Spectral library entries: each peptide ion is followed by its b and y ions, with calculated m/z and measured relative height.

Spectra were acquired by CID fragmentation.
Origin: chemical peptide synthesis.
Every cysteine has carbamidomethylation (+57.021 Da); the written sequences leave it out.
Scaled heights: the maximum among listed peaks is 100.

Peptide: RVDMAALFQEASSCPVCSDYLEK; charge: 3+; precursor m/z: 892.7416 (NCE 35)
256.177 1 = b2
276.155 3 = y2
287.144 1 = b5^2+
334.169 1 = y5^2+
371.204 2 = b3
379.205 1 = b7^2+
389.239 7 = y3
452.739 2 = b8^2+
457.700 1 = y7^2+
502.244 3 = b4
507.234 1 = y8^2+
516.768 3 = b9^2+
552.303 7 = y4
555.760 31 = y9^2+
573.281 4 = b5
581.290 16 = b10^2+
616.808 11 = b11^2+
635.776 23 = y10^2+
644.318 8 = b6
660.324 16 = b12^2+
667.330 7 = y5
679.292 6 = y11^2+
703.840 6 = b13^2+
722.808 7 = y12^2+
754.362 16 = y6
757.403 29 = b7
758.326 14 = y13^2+
783.856 35 = b14^2+
832.382 4 = b15^2+
881.916 22 = b16^2+
886.877 1 = y15^2+
904.471 15 = b8
914.392 32 = y7
960.411 12 = y16^2+
961.932 9 = b17^2+
1005.448 5 = b18^2+
1013.461 4 = y8
1016.953 4 = y17^2+
1032.530 6 = b9
1052.472 1 = y18^2+
1062.961 10 = b19^2+
1087.990 1 = y19^2+
1110.514 100 = y9
1144.493 19 = b20^2+
1153.510 2 = y20^2+
1161.572 6 = b10
1201.035 21 = b21^2+
1211.024 1 = y21^2+
1232.609 12 = b11
1260.558 1 = y22^2+
1265.556 27 = b22^2+
1270.544 26 = y10
1319.641 6 = b12
1357.576 10 = y11
1406.673 7 = b13
1444.608 9 = y12
1515.645 1 = y13
1566.704 10 = b14
1644.688 2 = y14
1663.757 1 = b15
1762.825 1 = b16
1772.747 1 = y15
1919.815 1 = y16

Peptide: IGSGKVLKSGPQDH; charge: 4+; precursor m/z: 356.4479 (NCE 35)
136.055 1 = y2^2+
156.077 1 = y1
171.113 1 = b2
200.085 1 = y3^2+
222.134 1 = b5^2+
248.611 1 = y4^2+
256.793 1 = y7^3+
258.145 1 = b3
261.841 1 = b8^3+
271.104 1 = y2
277.122 1 = y5^2+
309.859 1 = b10^3+
315.166 1 = b4
320.638 1 = y6^2+
327.510 5 = y9^3+
342.210 1 = b11^3+
370.208 1 = y10^3+
384.685 2 = y7^2+
384.896 2 = b12^3+
389.216 1 = y11^3+
392.258 1 = b8^2+
399.162 1 = y3
418.226 14 = y12^3+
423.238 1 = b13^3+
437.233 100 = y13^3+
441.227 4 = y8^2+
443.261 1 = b5
464.285 1 = b10^2+
490.762 2 = y9^2+
496.215 1 = y4
512.811 1 = b11^2+
542.330 1 = b6
553.237 1 = y5
583.320 1 = y11^2+
640.269 1 = y6
655.347 1 = y13^2+
655.414 1 = b7
768.363 1 = y7

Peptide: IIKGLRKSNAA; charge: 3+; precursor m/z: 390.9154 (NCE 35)
161.092 1 = y2
178.139 1 = b3^2+
206.650 1 = b4^2+
227.175 5 = b2
245.635 1 = y5^2+
275.135 1 = y3
323.685 1 = y6^2+
341.242 1 = b6^2+
355.270 15 = b3
405.290 1 = b7^2+
408.738 9 = y8^2+
412.292 1 = b4
448.806 1 = b8^2+
472.785 100 = y9^2+
490.262 1 = y5
505.827 2 = b9^2+
525.376 1 = b5
529.327 42 = y10^2+
541.346 4 = b10^2+
646.363 1 = y6
681.477 1 = b6
759.447 1 = y7
809.572 1 = b7
816.469 1 = y8
896.604 1 = b8
944.564 1 = y9

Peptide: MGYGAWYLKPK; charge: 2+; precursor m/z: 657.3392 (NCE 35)
189.069 1 = b2
244.166 45 = y2
352.133 11 = b3
372.261 30 = y3
409.154 5 = b4
417.747 2 = y6^2+
453.266 5 = y7^2+
480.191 11 = b5
481.777 15 = y8^2+
485.345 23 = y4
584.286 4 = b10^2+
591.819 45 = y10^2+
648.408 100 = y5
666.270 10 = b6
829.334 15 = b7
834.487 97 = y6
905.524 27 = y7
942.418 35 = b8
962.546 67 = y8
1070.513 31 = b9
1125.609 10 = y9
1167.566 3 = b10
1182.631 18 = y10

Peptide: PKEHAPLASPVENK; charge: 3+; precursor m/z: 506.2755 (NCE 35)
147.113 1 = y1
178.102 1 = b3^2+
226.155 5 = b2
245.137 1 = y4^2+
246.632 1 = b4^2+
261.156 16 = y2
282.150 14 = b5^2+
293.663 28 = y5^2+
330.677 7 = b6^2+
337.179 21 = y6^2+
355.198 2 = b3
387.219 42 = b7^2+
390.198 3 = y3
422.737 50 = b8^2+
429.240 1 = y8^2+
466.253 58 = b9^2+
477.766 100 = y9^2+
489.267 11 = y4
492.257 8 = b4
513.285 3 = y10^2+
514.780 2 = b10^2+
563.294 40 = b5
564.314 19 = b11^2+
581.814 1 = y11^2+
586.320 59 = y5
628.835 43 = b12^2+
646.336 7 = y12^2+
660.346 1 = b6
673.352 37 = y6
685.857 9 = b13^2+
710.383 7 = y13^2+
744.389 38 = y7
773.430 5 = b7
844.468 11 = b8
857.473 5 = y8
931.500 9 = b9
954.525 7 = y9
1025.563 1 = y10
1028.552 1 = b10
1127.621 1 = b11
1162.621 1 = y11
1256.663 1 = b12
1291.664 1 = y12